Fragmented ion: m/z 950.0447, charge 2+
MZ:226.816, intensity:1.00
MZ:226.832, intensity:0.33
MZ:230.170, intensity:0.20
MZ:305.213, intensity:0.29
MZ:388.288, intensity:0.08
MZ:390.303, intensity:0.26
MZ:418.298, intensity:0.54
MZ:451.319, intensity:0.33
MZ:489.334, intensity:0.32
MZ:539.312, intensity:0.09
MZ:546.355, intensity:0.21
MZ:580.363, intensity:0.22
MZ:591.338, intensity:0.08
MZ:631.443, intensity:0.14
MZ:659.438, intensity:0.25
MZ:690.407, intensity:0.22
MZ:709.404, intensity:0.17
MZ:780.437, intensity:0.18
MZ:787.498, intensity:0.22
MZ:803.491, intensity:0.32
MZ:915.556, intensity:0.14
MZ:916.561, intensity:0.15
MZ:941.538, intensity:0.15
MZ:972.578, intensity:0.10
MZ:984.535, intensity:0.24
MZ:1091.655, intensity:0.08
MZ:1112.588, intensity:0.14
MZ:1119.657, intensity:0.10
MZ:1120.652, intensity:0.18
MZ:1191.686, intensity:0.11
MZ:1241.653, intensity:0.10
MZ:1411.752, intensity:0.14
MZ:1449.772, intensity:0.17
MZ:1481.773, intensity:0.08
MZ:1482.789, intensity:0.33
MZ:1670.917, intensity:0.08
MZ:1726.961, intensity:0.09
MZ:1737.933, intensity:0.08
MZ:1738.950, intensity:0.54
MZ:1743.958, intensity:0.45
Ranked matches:
* [TMTpro]-IAGLQQGFAEEK[TMTpro] 99%
Mods: a TMTpro tag on the N-terminus and a TMTpro tag on K12 | Formula: C73[13C]14H141N17[15N]4O25 | Monoisotopic mass: 1898.0759 Da | Intensity explained: 45% | Bonds covered: 11 of 11 | Source protein: Microtubule binding protein (Bd1167, Q6MNS1) | Protein positions: 291-302 | Precursor neutral mass: 1898.075 Da
What each peak is:
mz,ion
305.21,tag ion
390.30,a1
418.30,b1
451.32,y1
489.33,b2
546.36,b3
580.36,y2
631.44,a4
659.44,b4
709.40,y3
780.44,y4
787.50,b5
915.56,b6
916.56,b6+i
941.54,precursor-NH3^2
972.58,b7
984.54,y6
1112.59,y7

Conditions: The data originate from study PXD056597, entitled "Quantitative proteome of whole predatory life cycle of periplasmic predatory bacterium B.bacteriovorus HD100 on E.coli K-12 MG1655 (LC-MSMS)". The biological material was derived from Bdellovibrio bacteriovorus HD100. Recorded for this sample: strain: HD100 and K-12 MG1655; material: cell pellet; genotype: wild type; medium: Ca/HEPES buffer. Digest: trypsin. Tandem mass spectra were obtained on Orbitrap Fusion Lumos.